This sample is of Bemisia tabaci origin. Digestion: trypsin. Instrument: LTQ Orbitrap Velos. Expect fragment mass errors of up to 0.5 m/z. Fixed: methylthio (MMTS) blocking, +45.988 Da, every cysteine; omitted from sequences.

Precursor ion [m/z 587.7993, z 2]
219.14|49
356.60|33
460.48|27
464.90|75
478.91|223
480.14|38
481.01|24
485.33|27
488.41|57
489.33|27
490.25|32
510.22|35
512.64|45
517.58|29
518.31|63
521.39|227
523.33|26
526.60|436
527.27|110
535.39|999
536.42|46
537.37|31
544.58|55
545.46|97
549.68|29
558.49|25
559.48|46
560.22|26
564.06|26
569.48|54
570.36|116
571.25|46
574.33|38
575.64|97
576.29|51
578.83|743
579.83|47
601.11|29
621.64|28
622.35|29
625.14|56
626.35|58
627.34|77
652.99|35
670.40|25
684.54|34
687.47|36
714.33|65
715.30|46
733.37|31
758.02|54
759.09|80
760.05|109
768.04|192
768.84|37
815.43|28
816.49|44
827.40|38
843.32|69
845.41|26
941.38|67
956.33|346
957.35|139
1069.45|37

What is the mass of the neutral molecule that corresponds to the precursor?
The m/z less the proton mass (1.00728), all multiplied by 2, is 1173.584 Da.

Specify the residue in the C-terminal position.
S = serine.

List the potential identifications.
NDEELNKLLS
Confidence: 99%

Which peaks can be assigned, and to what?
{"219.14": "y2", "478.91": "b8++", "535.39": "b9++", "574.33": "y5", "578.83": "prec-H2O++", "601.11": "b5", "670.40": "y6-NH3", "687.47": "y6", "816.49": "y7", "843.32": "b7", "956.33": "b8", "957.35": "b8 M+1", "1069.45": "b9"}

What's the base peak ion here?
The signal at m/z 535.39 corresponds to b9++, namely the first 9 residues (NDEELNKLL), charge 2+.